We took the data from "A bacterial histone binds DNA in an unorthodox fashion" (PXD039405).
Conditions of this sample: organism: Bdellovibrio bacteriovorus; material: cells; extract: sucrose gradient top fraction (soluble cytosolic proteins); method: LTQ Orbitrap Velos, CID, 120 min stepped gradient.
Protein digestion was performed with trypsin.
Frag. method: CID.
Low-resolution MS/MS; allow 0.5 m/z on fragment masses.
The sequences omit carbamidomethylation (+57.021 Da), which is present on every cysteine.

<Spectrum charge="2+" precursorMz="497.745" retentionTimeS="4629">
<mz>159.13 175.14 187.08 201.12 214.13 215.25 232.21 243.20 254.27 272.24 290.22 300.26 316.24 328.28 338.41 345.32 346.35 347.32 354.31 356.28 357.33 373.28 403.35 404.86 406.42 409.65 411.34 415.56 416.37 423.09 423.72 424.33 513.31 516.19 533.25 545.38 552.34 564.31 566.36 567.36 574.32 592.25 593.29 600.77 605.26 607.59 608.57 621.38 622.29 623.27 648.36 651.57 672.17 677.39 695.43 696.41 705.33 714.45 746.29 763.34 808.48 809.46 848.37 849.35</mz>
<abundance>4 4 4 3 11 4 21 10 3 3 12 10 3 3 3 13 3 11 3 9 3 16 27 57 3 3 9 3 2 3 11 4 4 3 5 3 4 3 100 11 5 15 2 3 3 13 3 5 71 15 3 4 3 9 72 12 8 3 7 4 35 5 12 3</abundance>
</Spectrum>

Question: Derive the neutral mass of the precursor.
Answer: That works out to 993.475 Da: (m/z − 1.00728) × 2.

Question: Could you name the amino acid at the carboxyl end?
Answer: That is arginine (R).

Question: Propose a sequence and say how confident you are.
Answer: ADIEYLDR
Estimated confidence: confident

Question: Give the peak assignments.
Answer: a2 (159.13); y1 (175.14); b2 (187.08); y2 (290.22); b3 (300.26); y3 (403.35); y6^2 (404.86); b4-18 (411.34); a5 (564.31); y4 (566.36); y4+i (567.36); b5-18 (574.32); b5 (592.25); b5+i (593.29); y5-18 or a6 (677.39); y5 (695.43); y5+i (696.41); b6 (705.33); y6 (808.48); y6+i (809.46)

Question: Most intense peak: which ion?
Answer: For m/z 566.36, the assignment is y4: the last 4 residues (YLDR), charge 1+.